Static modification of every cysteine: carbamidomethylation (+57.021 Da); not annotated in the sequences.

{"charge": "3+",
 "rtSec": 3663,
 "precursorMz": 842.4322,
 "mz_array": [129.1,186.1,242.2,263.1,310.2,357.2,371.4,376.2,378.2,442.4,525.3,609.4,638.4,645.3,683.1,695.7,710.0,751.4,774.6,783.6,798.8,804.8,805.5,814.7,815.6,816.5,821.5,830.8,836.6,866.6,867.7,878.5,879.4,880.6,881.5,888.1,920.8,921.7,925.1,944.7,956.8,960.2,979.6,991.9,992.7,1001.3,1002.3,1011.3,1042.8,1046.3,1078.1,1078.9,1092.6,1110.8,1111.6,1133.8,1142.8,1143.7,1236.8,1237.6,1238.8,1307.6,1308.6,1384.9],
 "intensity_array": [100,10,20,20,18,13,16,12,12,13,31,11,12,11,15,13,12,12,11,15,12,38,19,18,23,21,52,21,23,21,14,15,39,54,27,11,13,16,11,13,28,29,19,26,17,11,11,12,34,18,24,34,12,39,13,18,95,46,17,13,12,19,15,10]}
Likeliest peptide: LKEATAAEEAM(ox)KEQIDLISQYK
Posterior probability: 99%
Modifications: oxidation on M11
Elemental formula: C109H181N27O39S
Monoisotopic mass: 2524.2731 Da
Intensity explained: 53%
Cleavages seen: 14 of 21
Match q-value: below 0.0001
Source protein: Uncharacterized protein (TGME49_313380, A0A125YKB4)
Taxon: Toxoplasma gondii
Peak assignments: 129.1 [y1-H2O] | 1142.8 [y20^2+] | 821.5 [b15-H2O^2+] | 804.8 [y21^3+] | 1042.8 [y18^2+] | 525.3 [y4] | 956.8 [y16^2+] | 991.9 [y17^2+ or b18-H2O^2+] | 1078.1 [y19^2+] | 836.6 [precursor-H2O^3+] | 830.8 [b15^2+] | 866.6 [y7] | 242.2 [b2] | 979.6 [y8] | 310.2 [y2] | 1236.8 [y10] | 371.4 [b3] | 683.1 [y11^2+] | 867.7 [y7 13C] | 442.4 [b4] | 1237.6 [y10 13C] | 695.7 [y18^3+] | 944.7 [b17^2+] | 751.4 [y6] | 638.4 [y5] | 710.0 [b13^2+] | 376.2 [y6^2+] | 645.3 [b12^2+] | 888.1 [b16^2+] | 1001.3 [b18^2+] | 186.1 [b3^2+]

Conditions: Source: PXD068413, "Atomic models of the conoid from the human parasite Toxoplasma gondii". Organism: Toxoplasma gondii. The peptides come from proteins digested with trypsin. Instrument = Orbitrap Eclipse. MS2 resolution: low (0.5 m/z tolerance).